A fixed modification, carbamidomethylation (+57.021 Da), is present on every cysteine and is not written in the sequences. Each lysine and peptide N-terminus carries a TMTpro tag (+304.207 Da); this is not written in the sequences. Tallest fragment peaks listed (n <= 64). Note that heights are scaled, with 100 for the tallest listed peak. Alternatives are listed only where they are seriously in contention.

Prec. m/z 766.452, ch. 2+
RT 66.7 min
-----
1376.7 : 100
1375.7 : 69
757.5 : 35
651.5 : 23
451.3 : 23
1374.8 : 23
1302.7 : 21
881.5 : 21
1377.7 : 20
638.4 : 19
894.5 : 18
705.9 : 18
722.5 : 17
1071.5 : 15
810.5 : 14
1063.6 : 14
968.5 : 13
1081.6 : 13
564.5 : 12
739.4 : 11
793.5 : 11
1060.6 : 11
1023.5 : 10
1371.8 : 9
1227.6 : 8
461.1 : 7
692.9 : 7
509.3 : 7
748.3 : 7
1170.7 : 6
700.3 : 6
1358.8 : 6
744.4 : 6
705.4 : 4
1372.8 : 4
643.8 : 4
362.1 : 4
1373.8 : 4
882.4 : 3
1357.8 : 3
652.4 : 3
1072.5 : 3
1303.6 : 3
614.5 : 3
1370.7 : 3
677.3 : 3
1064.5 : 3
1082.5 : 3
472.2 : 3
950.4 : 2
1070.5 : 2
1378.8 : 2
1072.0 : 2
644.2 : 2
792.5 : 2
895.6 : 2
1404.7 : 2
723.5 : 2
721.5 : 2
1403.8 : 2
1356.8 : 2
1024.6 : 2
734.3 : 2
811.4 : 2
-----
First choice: GFETAASLK [0.99]
Mods: only the fixed ones
Elemental formula: C57[13C]14H116N12[15N]4O20
Source protein: Butyryl-CoA dehydrogenase (KY5_5837, A0A291QHD7)
Protein positions: 397-405
Residues the ladder does not order: none
Fragment assignments:
mz,ion
451.3,y_1
509.3,b_2
564.5,y_2
638.4,b_3
651.5,y_3
652.4,y_3 M+1
705.4,y_4-17
721.5,b_4-18
722.5,y_4
723.5,y_4 M+1
739.4,b_4
757.5,prec-18^2+
792.5,b_5-18
793.5,y_5
810.5,b_5
811.4,b_5 M+1
881.5,b_6
882.4,b_6 M+1
894.5,y_6
895.6,y_6 M+1
968.5,b_7
1023.5,y_7
1024.6,y_7 M+1
1063.6,b_8-18
1064.5,b_8-18 M+1
1081.6,b_8
1082.5,b_8 M+1
1170.7,y_8

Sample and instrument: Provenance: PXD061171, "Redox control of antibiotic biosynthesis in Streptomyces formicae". Sample source (organism): Streptomyces formicae. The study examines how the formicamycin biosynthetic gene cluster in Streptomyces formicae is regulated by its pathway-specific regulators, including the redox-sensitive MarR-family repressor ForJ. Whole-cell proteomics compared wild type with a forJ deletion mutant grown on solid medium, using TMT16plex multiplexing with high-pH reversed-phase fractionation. Sample details: material: whole-cell biomass; medium: SFM agar; time: 5 days growth. The digesting enzyme was trypsin. Setup: Orbitrap Eclipse, CID. Fragments were measured at unit resolution, so match them within 0.5 m/z.